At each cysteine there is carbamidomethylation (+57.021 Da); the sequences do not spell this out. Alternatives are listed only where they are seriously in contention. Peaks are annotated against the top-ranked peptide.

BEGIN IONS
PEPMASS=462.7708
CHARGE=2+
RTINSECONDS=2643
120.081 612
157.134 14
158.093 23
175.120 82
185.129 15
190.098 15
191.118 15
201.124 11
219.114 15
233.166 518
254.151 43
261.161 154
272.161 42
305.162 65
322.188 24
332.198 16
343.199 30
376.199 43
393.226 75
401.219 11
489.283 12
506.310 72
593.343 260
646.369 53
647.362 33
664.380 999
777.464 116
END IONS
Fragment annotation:
mz,ion
175.12,y1 +R
322.19,y2 +F
393.23,y3 +A
506.31,y4 +L
593.34,y5 +S
664.38,y6 +A
777.46,y7 +L
261.16,b2 +FL
332.20,b3 +A
158.09,y1-NH3
305.16,y2-NH3
376.20,y3-NH3
489.28,y4-NH3
646.37,y6-H2O
401.22,b4-H2O
233.17,a2
157.13,internal LA-CO
185.13,internal LA
191.12,internal AF-CO
201.12,internal SL
219.11,internal AF
254.15,internal LAS-H2O
272.16,internal LAS
343.20,internal ASLA
120.08,imm F
Assignment: FLASLAFR (99%)
Modifications: none
Molecular formula: C45H69N11O10
Monoisotopic mass: 923.5229 Da
Precursor mass error: +4.5 ppm
Explained intensity: 99%
Cleavages seen: 7 of 7
Source protein: Tyrosine 3-monooxygenase (TH, P07101)
Residues whose order the peaks leave open: none

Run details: Species sampled: Homo sapiens. Dissociation method: HCD.